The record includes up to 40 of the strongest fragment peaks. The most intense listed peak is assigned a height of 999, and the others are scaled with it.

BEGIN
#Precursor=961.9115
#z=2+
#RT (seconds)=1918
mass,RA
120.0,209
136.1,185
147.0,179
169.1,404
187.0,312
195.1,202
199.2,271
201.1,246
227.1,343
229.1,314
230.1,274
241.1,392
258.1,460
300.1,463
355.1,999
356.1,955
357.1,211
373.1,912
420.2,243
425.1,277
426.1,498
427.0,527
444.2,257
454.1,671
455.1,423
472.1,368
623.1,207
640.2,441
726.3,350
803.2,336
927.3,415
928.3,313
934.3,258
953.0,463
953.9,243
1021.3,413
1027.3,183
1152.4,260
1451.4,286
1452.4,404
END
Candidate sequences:
1. QEDVPAMMSMYSQFMK (very high, 99%)
Modified residues: none
Formula: C82H127N19O26S4
Calculated monoisotopic mass: 1921.8082 Da
Bond coverage: 9 of 15
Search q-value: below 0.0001
Fragment assignments: imm. F at 120.0; imm. Y at 136.1; y1 at 147.0; b2-17 at 241.1; b2 at 258.1; b3-18 at 355.1; b3 at 373.1; y3 at 425.1; a4 at 444.2; b4-18 at 454.1; b4 at 472.1; b6-17 at 623.1; y5 or b6 at 640.2; y12^2 at 726.3; y6 at 803.2; y7 at 934.3; precursor-18^2 at 953.0; y8 at 1021.3; y9 at 1152.4; y12 at 1451.4

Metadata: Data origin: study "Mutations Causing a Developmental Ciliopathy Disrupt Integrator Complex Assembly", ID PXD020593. The study covers Drosophila melanogaster and Homo sapiens. Sample conditions: strain: S2. Digested with trypsin. Acquired on Orbitrap Fusion. Fragment m/z values are accurate only to about 0.5.